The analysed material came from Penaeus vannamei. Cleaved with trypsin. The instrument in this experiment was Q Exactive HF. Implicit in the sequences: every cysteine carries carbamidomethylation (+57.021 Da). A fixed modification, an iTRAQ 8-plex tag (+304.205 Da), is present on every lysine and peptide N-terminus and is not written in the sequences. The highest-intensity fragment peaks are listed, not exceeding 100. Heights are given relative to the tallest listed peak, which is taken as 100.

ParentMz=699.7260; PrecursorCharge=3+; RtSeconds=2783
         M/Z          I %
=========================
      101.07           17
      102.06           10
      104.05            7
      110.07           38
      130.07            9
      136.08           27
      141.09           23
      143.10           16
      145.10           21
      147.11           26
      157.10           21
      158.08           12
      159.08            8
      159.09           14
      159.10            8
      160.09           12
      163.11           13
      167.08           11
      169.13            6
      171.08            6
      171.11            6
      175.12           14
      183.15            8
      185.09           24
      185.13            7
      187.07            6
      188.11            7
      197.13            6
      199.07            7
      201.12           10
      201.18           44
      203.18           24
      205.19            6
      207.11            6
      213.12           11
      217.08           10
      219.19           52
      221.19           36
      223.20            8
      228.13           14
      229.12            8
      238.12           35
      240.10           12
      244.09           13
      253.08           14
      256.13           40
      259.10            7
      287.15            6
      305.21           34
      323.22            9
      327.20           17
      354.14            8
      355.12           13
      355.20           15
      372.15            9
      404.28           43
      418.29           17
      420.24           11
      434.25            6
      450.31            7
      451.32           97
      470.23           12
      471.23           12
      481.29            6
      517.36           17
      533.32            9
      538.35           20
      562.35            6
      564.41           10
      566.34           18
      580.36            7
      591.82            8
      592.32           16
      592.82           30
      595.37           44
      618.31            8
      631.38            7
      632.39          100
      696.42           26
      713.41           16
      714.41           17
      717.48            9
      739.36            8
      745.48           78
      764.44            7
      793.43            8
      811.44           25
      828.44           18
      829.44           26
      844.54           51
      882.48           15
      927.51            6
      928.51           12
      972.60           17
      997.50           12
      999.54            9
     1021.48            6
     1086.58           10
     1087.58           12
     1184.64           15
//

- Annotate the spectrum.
  451.32 is y1 +K, 538.35 is y2 +S, 595.37 is y3 +G, 696.42 is y4 +T, 811.44 is y5 +D, 882.48 is y6 +A, 997.50 is y7 +D, 404.28 is b1 +V, 517.36 is b2 +L, 632.39 is b3 +D, 745.48 is b4 +I, 844.54 is b5 +V, 972.60 is b6 +Q, 793.43 is y5-H2O, 618.31 is y9-H2O^2, 717.48 is a4, 372.15 is internal QQD, 101.07 is imm. Q, 305.21 is cleaved tag

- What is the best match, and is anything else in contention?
  VLDIVQQDADTGSK, probability 99%

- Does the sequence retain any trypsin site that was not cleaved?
  No, none.

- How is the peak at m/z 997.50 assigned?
  The peak at m/z 997.50 belongs to y7, i.e. the last 7 residues (DADTGSK), charge 1+.